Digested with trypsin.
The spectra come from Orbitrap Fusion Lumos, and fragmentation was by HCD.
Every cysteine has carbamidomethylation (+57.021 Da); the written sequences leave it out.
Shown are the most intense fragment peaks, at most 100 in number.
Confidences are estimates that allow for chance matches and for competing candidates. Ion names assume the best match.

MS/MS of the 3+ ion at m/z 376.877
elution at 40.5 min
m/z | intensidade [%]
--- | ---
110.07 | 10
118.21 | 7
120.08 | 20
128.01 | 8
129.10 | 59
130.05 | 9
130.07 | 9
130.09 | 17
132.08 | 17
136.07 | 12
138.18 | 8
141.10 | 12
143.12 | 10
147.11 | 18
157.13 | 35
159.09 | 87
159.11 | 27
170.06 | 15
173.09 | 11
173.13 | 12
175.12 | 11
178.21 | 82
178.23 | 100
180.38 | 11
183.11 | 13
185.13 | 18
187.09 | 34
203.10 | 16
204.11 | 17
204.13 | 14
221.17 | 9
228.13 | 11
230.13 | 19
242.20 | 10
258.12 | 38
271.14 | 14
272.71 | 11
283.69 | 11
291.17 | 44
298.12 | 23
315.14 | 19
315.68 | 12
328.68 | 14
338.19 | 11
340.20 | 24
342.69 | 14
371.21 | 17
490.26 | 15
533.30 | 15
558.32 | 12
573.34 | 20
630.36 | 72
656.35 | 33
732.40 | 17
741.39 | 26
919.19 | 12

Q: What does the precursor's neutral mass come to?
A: In daltons, 1127.609, from (m/z − 1.00728) × 3.

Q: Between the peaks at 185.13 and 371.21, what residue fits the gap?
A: The gap amounts to 186.08; the matching residue is tryptophan (W) at residue mass 186.08.

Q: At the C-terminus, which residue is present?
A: Lysine [K].

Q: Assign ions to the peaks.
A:
129.10,y1-18
130.09,y1-17
147.11,y1
157.13,a2
159.09,immonium W
185.13,b2
204.13,y2
291.17,y3
315.68,y5^2
371.21,b3
533.30,y4
630.36,y5
741.39,y6-17

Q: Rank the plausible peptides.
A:
1. LAWQPK[+114.0429]SGK	99%

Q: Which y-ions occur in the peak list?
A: y1, y2, y3, y4 and y5.

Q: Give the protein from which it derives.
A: WD repeat and HMG-box DNA-binding protein 1 (WDHD1, O75717), residues 192 to 200.

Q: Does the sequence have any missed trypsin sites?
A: None were missed.